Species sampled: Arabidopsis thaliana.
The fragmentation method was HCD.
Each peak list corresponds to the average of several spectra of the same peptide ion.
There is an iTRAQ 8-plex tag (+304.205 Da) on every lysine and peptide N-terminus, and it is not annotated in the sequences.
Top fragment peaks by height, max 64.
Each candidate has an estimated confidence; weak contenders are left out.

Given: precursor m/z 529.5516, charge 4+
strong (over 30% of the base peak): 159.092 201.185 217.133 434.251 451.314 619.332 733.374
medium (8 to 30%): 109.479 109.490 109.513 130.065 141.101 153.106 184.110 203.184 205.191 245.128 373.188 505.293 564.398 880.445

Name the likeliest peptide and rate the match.
1) EANNFLWPFQLK: 0.99

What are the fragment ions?
451.314 y1+ | 564.398 y2+ | 434.251 b1+ | 505.293 b2+ | 619.332 b3+ | 733.374 b4+ | 880.445 b5+ | 217.133 internal-PF-CO | 245.128 internal-PF | 373.188 internal-PFQ | 159.092 Imm-W

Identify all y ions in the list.
y1 and y2.